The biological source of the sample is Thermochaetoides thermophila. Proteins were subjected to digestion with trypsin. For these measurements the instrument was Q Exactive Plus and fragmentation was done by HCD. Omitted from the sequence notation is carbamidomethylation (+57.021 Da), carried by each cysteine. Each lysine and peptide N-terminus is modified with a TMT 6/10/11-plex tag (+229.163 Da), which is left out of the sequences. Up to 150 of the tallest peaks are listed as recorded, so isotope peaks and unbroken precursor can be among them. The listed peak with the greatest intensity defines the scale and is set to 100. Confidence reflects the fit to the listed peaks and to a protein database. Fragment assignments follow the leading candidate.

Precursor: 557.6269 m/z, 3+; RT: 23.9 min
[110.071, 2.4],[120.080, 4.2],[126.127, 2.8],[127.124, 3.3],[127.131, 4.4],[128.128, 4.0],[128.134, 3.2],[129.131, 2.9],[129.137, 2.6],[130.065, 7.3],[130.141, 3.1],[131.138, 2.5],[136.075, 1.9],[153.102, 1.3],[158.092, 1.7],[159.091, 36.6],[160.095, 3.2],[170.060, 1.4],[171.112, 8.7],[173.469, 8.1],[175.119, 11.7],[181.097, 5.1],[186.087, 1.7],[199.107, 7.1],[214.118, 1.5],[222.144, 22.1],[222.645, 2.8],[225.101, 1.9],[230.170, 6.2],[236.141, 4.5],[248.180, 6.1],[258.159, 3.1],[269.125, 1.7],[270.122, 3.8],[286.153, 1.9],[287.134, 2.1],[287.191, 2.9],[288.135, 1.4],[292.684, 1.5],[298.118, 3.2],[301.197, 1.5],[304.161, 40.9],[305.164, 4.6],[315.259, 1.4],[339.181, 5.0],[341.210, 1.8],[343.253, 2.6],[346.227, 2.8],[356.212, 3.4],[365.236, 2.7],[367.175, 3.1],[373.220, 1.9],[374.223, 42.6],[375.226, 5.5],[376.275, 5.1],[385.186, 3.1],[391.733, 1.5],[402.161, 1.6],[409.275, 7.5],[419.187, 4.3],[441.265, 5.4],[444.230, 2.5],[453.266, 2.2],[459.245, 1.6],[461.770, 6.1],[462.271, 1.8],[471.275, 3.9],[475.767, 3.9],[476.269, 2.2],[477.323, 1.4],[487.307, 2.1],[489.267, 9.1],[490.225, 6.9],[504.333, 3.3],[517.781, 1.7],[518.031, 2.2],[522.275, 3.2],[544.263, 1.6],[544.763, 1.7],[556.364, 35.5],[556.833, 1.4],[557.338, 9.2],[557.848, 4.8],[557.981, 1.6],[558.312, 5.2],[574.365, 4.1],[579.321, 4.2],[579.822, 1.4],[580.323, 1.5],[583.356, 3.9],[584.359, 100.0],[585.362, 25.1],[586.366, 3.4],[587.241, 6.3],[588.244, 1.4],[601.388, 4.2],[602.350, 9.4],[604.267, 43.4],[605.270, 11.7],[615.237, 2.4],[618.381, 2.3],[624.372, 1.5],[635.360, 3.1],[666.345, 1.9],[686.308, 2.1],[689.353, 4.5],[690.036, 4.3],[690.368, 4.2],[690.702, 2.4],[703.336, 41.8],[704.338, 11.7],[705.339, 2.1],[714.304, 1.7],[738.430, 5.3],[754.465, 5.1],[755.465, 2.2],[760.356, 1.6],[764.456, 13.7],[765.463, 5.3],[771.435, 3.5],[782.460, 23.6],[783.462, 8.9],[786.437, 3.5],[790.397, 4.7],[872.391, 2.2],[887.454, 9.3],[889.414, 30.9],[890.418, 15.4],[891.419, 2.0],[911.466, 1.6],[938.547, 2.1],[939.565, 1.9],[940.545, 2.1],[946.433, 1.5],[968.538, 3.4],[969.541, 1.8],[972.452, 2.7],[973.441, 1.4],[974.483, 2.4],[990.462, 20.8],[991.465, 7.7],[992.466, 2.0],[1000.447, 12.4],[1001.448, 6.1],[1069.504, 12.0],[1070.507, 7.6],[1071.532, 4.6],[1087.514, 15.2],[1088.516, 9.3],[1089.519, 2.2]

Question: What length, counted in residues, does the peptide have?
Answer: Length: 13 residues.

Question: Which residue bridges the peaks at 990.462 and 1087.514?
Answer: A difference of 97.052 is observed; it matches proline (P), residue mass 97.053.

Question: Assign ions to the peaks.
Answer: 126.13 is reporter, 127.12 is reporter, 127.13 is reporter, 128.13 is reporter, 128.13 is reporter, 129.13 is reporter, 129.14 is reporter, 130.14 is reporter, 131.14 is reporter, 158.09 is y1-NH3+, 159.09 is imm. W, 160.10 is imm. W 13C, 171.11 is internal-PT-CO, 175.12 is y1+, 181.10 is internal-PT-H2O, 186.09 is internal-NA, 199.11 is internal-PT, 214.12 is internal-VN, 230.17 is whole tag, 270.12 is internal-TW-H2O, 286.15 is y2-H2O+, 287.13 is y2-NH3+, 287.19 is b1+, 288.14 is internal-TW, 304.16 is y2+, 305.16 is y2+ 13C, 346.23 is a2+, 356.21 is b2-H2O+, 367.18 is internal-PTW-H2O, 374.22 is b2+, 375.23 is b2+ 13C, 385.19 is internal-PTW, 402.16 is y3-NH3+, 419.19 is y3+, 453.27 is b3-H2O+, 471.28 is b3+, 490.23 is y4+, 544.26 is y9++, 544.76 is y9++ 13C, 556.36 is a4+, 584.36 is b4+, 585.36 is b4+ 13C, 586.37 is b4+ 13C2, 587.24 is y5-NH3+, 588.24 is y5-NH3+ 13C, 604.27 is y5+, 605.27 is y5+ 13C, 686.31 is y6-NH3+, 703.34 is y6+, 704.34 is y6+ 13C, 705.34 is y6+ 13C2, 754.47 is a6+, 755.47 is a6+ 13C, 764.46 is b6-H2O+, 765.46 is b6-H2O+ 13C, 782.46 is b6+, 783.46 is b6+ 13C, 872.39 is y7-NH3+, 889.41 is y7+, 890.42 is y7+ 13C, 891.42 is y7+ 13C2, 940.55 is a7+, 968.54 is b7+, 969.54 is b7+ 13C, 972.45 is y8-H2O+, 973.44 is y8-NH3+, 990.46 is y8+, 991.47 is y8+ 13C, 992.47 is y8+ 13C2, 1069.50 is y9-H2O+, 1070.51 is y9-H2O+ 13C, 1087.51 is y9+, 1088.52 is y9+ 13C, 1089.52 is y9+ 13C2

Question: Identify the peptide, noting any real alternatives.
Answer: GSPLPTWVNADER
Confidence: almost certain, 99%

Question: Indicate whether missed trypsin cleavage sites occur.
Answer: None were missed.

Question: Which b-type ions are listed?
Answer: b1, b2, b3, b4, b6 and b7.

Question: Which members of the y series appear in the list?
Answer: y1, y2, y3, y4, y5, y6, y7, y8 and y9.